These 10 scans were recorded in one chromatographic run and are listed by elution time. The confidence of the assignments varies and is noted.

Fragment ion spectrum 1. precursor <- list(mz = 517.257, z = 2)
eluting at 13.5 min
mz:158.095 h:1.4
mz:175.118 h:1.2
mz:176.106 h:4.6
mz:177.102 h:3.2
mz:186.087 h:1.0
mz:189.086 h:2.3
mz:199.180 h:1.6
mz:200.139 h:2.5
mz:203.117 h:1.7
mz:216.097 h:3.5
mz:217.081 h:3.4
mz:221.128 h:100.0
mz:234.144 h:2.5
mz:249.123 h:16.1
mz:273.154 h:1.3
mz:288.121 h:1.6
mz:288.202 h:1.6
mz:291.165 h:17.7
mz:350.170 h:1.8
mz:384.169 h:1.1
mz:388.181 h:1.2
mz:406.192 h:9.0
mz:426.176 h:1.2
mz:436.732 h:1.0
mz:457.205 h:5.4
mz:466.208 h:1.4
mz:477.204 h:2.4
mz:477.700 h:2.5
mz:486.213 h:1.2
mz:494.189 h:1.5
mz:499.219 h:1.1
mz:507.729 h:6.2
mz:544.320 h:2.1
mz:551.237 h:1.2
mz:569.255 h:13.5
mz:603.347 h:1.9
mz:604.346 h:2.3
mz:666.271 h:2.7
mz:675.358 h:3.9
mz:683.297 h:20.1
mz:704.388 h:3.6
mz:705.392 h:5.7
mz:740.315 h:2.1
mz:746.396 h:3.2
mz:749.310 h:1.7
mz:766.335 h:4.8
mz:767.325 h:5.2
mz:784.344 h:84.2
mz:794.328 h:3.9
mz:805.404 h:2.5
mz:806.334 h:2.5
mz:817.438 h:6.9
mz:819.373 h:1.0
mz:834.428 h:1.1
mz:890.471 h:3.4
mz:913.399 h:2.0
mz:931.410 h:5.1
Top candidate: SEAAMQQIR, 80%
Observed mass: 1032.499 Da
Ion assignments: 817.438 -> y7, 675.358 -> y5, 217.081 -> b2, 746.396 -> y6, 189.086 -> a2, 544.320 -> y4, 288.202 -> y2, 288.121 -> b3, 158.095 -> y1-NH3, 175.118 -> y1

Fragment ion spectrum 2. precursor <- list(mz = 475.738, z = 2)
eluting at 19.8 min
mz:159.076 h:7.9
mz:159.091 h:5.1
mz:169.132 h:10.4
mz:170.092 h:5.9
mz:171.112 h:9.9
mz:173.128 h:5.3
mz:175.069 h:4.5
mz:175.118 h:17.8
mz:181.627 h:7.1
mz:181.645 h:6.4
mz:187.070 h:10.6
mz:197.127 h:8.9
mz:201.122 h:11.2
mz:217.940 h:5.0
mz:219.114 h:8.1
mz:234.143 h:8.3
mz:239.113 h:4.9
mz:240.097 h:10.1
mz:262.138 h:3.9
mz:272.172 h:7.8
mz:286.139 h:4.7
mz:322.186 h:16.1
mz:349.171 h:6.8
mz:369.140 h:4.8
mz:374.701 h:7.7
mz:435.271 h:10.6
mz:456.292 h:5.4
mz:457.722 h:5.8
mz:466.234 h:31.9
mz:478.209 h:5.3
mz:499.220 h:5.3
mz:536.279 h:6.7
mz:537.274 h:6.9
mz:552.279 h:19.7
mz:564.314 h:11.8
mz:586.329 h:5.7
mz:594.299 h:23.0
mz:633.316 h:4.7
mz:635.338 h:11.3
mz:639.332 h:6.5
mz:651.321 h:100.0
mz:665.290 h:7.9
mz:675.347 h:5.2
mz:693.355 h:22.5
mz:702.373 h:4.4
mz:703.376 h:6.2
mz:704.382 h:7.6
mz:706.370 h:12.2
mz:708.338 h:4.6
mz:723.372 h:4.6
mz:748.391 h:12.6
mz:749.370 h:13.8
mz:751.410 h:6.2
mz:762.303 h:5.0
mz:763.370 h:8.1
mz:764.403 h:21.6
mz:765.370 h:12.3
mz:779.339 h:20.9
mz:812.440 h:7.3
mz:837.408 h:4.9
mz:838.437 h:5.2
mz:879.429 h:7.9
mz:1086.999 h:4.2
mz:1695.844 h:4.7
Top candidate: ADLGGTNFR, 99%
Backbone bonds with an ion: 7 of 8 | From protein: Glucokinase-1 (GLK1, P17709) | Location: 84-92 | Observed mass: 949.461 Da | Specificity: one end was not made by the enzyme
Ion assignments: 651.321 -> y6, 594.299 -> y5, 764.403 -> y7, 175.118 -> y1, 322.186 -> y2, 187.070 -> b2, 159.076 -> a2, 879.429 -> y8, 537.274 -> y4, 286.139 -> internal DLG

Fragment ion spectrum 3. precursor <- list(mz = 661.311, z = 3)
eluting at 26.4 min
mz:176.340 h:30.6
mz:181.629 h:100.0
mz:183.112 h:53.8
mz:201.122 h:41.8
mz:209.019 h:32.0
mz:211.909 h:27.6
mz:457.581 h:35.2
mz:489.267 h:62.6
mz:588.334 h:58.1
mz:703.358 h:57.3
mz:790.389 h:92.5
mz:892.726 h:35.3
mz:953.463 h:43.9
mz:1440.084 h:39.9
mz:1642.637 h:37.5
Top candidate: EVDEKPTETYSDVGGLDK, 90%
Backbone bonds with an ion: 5 of 17 | From protein: 26S proteasome regulatory subunit 6A (RPT5, P33297) | Location: 171-188 | Observed mass: 1980.911 Da | Specificity: one end was not made by the enzyme
Ion assignments: 790.389 -> y8, 489.267 -> y5, 588.334 -> y6, 703.358 -> y7, 953.463 -> y9, 201.122 -> a2

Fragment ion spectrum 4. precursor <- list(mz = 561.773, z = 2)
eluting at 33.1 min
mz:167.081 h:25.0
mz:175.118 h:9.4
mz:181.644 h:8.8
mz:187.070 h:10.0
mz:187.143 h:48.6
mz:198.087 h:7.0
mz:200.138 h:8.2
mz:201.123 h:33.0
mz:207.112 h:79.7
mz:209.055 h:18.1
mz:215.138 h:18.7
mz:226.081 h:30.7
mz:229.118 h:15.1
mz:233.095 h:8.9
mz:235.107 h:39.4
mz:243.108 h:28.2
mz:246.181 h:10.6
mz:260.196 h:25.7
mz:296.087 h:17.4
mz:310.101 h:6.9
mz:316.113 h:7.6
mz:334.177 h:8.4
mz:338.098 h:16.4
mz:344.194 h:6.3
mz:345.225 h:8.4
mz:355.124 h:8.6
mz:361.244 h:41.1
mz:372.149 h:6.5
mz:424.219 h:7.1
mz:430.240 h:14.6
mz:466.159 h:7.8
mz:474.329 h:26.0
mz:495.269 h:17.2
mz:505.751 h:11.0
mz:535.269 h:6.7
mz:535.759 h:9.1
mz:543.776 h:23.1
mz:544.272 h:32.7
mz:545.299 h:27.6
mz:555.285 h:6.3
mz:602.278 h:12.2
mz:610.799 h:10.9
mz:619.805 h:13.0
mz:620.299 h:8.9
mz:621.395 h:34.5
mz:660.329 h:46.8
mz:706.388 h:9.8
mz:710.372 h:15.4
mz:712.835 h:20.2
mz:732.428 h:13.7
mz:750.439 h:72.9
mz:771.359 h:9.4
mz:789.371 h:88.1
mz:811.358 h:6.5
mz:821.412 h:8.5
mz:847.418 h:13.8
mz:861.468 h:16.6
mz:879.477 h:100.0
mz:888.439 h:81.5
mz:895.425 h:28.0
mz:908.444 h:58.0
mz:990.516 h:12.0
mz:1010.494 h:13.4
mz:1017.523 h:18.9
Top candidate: SFVEDAEGLR, 99%
Backbone bonds with an ion: 6 of 9 | From protein: ATP-dependent RNA helicase eIF4A (TIF1, P10081) | Location: 129-138 | Observed mass: 1121.531 Da | Specificity: one end was not made by the enzyme
Ion assignments: 789.371 -> y7, 888.439 -> y8, 207.112 -> a2, 660.329 -> y6, 235.107 -> b2, 545.299 -> y5, 771.359 -> y7-H2O, 175.118 -> y1, 334.177 -> b3, 345.225 -> y3, 316.113 -> internal EDA

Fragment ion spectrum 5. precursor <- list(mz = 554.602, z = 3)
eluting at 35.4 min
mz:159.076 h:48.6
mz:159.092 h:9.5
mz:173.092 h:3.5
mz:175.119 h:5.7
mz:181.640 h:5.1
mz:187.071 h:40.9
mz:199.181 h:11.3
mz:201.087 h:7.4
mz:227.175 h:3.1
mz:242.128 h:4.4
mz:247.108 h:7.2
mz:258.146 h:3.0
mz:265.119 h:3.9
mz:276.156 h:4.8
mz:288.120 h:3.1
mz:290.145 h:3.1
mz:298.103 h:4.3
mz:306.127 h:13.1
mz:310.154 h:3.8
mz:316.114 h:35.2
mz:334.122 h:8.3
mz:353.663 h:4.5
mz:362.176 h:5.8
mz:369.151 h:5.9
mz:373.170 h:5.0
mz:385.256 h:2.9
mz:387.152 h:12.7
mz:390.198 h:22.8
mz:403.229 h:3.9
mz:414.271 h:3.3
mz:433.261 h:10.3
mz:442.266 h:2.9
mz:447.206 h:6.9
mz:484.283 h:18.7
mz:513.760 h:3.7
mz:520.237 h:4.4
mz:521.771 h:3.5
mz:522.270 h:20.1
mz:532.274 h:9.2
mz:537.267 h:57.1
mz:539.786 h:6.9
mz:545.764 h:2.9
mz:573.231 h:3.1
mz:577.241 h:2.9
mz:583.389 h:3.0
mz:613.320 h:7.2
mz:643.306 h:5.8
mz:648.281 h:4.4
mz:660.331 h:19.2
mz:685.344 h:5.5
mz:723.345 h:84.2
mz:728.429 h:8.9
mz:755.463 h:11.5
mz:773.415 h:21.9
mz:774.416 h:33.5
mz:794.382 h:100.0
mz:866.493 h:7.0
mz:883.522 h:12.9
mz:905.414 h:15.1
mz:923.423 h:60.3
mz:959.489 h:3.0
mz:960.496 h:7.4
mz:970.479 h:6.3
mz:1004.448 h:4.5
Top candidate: EYGSFDNEHVVLPR, 55%
Observed mass: 1660.784 Da
Ion assignments: 613.320 -> y10++, 539.786 -> y9++, 175.119 -> y1, 685.344 -> y12++, 265.119 -> a2, 583.389 -> y5, 385.256 -> y3

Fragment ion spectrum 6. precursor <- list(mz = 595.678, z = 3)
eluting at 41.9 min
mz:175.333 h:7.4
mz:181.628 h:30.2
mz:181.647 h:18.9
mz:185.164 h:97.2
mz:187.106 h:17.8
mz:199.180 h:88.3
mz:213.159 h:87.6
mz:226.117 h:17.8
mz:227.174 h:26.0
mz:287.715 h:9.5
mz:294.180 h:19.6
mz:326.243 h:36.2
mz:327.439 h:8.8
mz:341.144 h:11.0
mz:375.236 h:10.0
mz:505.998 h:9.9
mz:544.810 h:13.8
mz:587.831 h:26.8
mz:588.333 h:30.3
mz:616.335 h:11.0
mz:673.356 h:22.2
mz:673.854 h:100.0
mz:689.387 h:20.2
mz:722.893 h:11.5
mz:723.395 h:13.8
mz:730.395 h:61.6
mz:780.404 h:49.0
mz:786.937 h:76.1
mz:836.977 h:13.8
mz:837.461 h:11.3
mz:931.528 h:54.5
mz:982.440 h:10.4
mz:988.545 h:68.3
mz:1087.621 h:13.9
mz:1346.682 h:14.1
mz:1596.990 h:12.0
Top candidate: IVLIGDSGVGK[Carbamidomethyl]SNLLSR, 75%
Observed mass: 1784.012 Da
Ion assignments: 673.854 -> y13++, 185.164 -> a2, 199.180 -> internal LI-CO, 213.159 -> b2, 786.937 -> y15++, 730.395 -> y14++, 931.528 -> y8, 326.243 -> b3, 588.333 -> y11++ isotope, 587.831 -> y11++, 227.174 -> internal LI, 689.387 -> y6, 1087.621 -> y10, 375.236 -> y3

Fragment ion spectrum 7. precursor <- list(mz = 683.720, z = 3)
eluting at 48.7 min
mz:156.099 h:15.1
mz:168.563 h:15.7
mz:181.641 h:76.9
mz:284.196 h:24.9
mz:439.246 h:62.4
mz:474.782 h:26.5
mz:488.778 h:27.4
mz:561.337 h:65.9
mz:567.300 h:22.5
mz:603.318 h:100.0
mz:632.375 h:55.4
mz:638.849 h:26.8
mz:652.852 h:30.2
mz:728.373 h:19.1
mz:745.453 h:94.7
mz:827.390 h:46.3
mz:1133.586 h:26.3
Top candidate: GVLHAVK[Carboxymethyl]NVNDVIAPAFVK, 35%
Observed mass: 2048.138 Da
Ion assignments: 603.318 -> b11++, 745.453 -> y7, 561.337 -> y5, 439.246 -> b8++, 632.375 -> y6, 652.852 -> b12++, 488.778 -> b9++, 284.196 -> internal VIA

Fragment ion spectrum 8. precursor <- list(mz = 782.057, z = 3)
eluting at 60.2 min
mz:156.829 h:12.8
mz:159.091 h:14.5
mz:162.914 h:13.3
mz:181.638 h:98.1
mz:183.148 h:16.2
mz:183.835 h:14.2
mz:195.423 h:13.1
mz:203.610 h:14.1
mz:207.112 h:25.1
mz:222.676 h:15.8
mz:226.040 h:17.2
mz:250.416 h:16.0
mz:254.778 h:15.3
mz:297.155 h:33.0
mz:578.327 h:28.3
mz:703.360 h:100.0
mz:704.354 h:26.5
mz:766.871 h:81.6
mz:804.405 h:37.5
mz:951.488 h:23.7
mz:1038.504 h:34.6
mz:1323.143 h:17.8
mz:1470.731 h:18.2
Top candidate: SFPIAPQAPPNWSFTPSDISGK, 60%
Observed mass: 2343.149 Da
Ion assignments: 703.360 -> y7, 766.871 -> y14++, 804.405 -> y8, 1038.504 -> y10, 297.155 -> internal APQ, 578.327 -> internal PIAPQA, 207.112 -> a2, 951.488 -> y9, 159.091 -> immonium W

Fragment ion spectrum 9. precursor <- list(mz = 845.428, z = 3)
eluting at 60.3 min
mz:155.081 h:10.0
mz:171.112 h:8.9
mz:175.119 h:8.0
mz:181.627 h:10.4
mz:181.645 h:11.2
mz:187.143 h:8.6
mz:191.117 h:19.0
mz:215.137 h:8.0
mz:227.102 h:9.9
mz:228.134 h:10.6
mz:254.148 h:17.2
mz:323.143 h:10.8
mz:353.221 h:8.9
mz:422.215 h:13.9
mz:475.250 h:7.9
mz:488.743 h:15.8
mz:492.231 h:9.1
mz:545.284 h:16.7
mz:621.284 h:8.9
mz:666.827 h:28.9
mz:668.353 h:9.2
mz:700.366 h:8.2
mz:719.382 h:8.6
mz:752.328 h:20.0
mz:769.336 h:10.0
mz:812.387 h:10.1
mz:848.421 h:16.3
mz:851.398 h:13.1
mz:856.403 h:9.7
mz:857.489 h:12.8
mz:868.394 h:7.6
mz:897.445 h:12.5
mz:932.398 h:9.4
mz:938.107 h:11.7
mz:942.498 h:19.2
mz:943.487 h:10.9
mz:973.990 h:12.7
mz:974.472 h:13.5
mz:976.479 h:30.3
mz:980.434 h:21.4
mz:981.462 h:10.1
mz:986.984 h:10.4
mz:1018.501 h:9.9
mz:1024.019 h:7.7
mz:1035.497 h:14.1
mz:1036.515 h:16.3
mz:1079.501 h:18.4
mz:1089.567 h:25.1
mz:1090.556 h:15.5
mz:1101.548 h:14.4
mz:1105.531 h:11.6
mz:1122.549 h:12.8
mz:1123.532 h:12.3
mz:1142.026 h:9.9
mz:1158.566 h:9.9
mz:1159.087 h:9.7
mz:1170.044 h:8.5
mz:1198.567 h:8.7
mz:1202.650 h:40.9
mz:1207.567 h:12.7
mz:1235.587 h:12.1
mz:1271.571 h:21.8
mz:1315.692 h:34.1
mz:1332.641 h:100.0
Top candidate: ANHVPTVEQLLPGVVEVMEGSNSK, 90%
Backbone bonds with an ion: 13 of 23 | From protein: ATP synthase subunit delta, mitochondrial (ATP16, Q12165) | Location: 65-88 | Observed mass: 2533.262 Da | Specificity: one end was not made by the enzyme
Ion assignments: 1332.641 -> y13, 1202.650 -> b11, 976.479 -> b9, 666.827 -> y13++, 1089.567 -> b10, 980.434 -> y9, 752.328 -> y7, 1079.501 -> y10, 254.148 -> internal PGV, 545.284 -> b10++, 848.421 -> b8, 488.743 -> b9++, 422.215 -> b4, 851.398 -> y8, 1235.587 -> y12, 323.143 -> b3, 155.081 -> internal PG, 621.284 -> y6, 719.382 -> b7

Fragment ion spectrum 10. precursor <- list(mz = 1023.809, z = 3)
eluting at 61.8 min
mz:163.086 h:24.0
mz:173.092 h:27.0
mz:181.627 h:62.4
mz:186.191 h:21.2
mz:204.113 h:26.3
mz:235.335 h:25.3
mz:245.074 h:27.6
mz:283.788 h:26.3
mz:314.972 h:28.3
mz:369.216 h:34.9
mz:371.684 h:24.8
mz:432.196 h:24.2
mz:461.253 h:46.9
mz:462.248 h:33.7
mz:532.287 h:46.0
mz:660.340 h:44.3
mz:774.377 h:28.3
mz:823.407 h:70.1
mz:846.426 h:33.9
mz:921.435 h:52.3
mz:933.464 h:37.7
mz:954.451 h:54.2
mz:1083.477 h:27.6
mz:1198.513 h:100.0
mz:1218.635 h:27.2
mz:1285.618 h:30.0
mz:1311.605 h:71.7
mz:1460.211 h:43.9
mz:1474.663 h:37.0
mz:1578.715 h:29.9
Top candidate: LATTGTDNFLSTSNATYIDEMYQAWQK, 90%
Backbone bonds with an ion: 11 of 26 | From protein: 2-oxoglutarate dehydrogenase, mitochondrial (KGD1, P20967) | Location: 36-62 | Observed mass: 3068.405 Da | Specificity: one end was not made by the enzyme
Ion assignments: 1198.513 -> y9, 1311.605 -> y10, 823.407 -> y6, 954.451 -> y7, 921.435 -> b9, 461.253 -> y3, 532.287 -> y4, 660.340 -> y5, 1474.663 -> y11, 369.216 -> b4-H2O, 1578.715 -> b16-NH3, 774.377 -> b8, 245.074 -> internal DE, 1083.477 -> y8, 173.092 -> internal AT

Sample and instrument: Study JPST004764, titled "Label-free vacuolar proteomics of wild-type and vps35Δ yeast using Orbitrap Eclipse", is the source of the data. This sample is of Saccharomyces cerevisiae origin. Experimental condition: strain: BY4741; material: isolated vacuoles; genotype: vps35 deletion; time: stationary phase. Proteolytic enzyme: trypsin. Which instrument and fragmentation? Orbitrap Eclipse and HCD.